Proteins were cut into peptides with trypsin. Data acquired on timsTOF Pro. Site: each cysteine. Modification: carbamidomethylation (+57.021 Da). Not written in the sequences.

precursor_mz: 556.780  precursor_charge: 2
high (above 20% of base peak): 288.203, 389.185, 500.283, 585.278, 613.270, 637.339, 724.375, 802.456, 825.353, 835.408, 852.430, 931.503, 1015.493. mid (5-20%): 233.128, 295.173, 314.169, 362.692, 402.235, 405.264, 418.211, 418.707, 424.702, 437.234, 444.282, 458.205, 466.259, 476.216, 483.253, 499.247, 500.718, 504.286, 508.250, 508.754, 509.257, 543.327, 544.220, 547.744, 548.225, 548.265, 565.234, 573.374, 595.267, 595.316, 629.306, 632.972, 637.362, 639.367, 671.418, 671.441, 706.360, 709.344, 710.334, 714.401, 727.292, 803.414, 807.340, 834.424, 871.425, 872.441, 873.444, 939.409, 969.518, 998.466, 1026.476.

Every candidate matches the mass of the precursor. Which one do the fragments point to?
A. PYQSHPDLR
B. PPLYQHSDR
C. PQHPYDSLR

Pick A, PYQSHPDLR. b and y ion matches: 13 for A, 2 for B and 4 for C.

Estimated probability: 99%
Assigned peaks: 233.128 (a2); 288.203 (y2); 362.692 (y6^2+); 389.185 (b3); 418.211 (y7-NH3^2+); 458.205 (b4-H2O); 476.216 (b4); 483.253 (y4-NH3); 499.247 (y8-H2O^2+); 500.283 (y4); 508.250 (y8^2+); 548.265 (parent-NH3^2+); 585.278 (a5); 595.267 (b5-H2O); 613.270 (b5); 637.339 (y5); 706.360 (y6-H2O); 710.334 (b6); 724.375 (y6); 807.340 (b7-H2O); 825.353 (b7); 834.424 (y7-H2O); 835.408 (y7-NH3); 852.430 (y7); 998.466 (y8-NH3); 1015.493 (y8)